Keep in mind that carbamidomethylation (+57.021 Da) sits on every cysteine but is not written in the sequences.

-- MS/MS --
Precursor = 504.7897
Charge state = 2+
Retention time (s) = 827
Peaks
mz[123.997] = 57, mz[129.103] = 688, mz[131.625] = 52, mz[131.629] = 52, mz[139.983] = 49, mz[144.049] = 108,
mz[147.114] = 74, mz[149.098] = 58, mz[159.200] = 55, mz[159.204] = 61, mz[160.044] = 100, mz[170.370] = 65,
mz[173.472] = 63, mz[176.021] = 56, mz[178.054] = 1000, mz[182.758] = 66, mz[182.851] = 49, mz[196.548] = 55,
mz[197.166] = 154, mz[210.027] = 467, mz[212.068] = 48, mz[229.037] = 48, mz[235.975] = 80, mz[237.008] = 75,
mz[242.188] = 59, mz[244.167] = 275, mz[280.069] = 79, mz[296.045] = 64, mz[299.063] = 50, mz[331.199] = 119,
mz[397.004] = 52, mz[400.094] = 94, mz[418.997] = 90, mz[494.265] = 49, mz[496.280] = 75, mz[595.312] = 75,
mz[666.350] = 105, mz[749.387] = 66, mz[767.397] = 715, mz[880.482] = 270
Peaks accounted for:
147.114: y1 +K
244.167: y2 +P
331.199: y3 +S
494.265: y4 +Y
595.312: y5 +T
666.350: y6 +A
767.397: y7 +T
880.482: y8 +I
242.188: b2 +KI
129.103: y1-H2O
749.387: y7-H2O
496.280: precursor-NH3 2+
Best match: KITATYSPK
Confidence: near certain, 99%
Alternative assignments: nothing close
PTMs: none; Precursor error: -0.3 ppm; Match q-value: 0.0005; From protein: 6-phosphogluconate dehydrogenase, decarboxylating (gnd, Q1PUZ1); Protein positions: 51-59

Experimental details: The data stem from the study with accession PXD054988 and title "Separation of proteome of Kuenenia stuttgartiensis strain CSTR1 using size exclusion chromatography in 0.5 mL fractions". Organism: Candidatus Kuenenia stuttgartensis. The sample: run type: fraction series; strain: CSTR1; material: cell extract; extract: size exclusion fraction F17 (0.5 mL); fraction: F17. enzyme=trypsin. Data were collected with HCD fragmentation on Orbitrap Fusion.